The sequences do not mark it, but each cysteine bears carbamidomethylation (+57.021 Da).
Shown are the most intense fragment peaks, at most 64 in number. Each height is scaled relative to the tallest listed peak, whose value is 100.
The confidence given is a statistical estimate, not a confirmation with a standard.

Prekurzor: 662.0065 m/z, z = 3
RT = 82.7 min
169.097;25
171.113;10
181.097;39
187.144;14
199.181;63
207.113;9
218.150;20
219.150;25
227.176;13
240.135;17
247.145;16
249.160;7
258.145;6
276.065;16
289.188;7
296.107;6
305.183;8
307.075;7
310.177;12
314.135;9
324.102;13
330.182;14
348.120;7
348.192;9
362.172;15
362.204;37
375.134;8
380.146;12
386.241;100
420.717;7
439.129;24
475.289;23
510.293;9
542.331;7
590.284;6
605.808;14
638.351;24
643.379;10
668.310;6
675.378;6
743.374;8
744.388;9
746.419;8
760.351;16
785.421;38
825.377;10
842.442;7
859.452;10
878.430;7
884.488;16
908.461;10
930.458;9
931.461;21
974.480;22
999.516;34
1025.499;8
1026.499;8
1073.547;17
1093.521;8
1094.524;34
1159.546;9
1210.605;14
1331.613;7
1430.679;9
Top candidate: APTDYLLHVDSETGVPAAK, almost certain, 99%
Mods: none; Monoisotopic mass: 1982.9949 Da; Mass error: +1.4 ppm; Explained intensity: 30%; Bond coverage: 10 of 18; Taxon: Fusobacterium nucleatum; Neutral mass: 1982.998 Da; Order not shown by the fragments: A1-P2, T3-L7, S11-E12, G14-V15, A18-K19
Ions assigned: 169.10 is b2 | 218.15 is y2 | 240.14 is int(PAA) | 258.15 is int(TGV) | 289.19 is y3 | 314.14 is int(PTD) | 380.15 is int(TDY) | 386.24 is y4 | 542.33 is y6 | 590.28 is int(PTDYL) | 605.81 is y12 2+ | 643.38 is y7 | 859.45 is y9 | 908.46 is y17 2+ | 974.48 is y10 | 1073.55 is y11 | 1210.61 is y12

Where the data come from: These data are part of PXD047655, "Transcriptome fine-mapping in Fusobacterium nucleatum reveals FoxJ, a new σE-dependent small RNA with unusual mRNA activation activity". The biological material was derived from Fusobacterium nucleatum subsp. nucleatum ATCC 23726. Sample conditions: strain: ATCC 23726; material: cells; genome: NZ_CP028109.1. The peptides result from digestion with trypsin. Fragmentation: HCD; instrument: Orbitrap Fusion.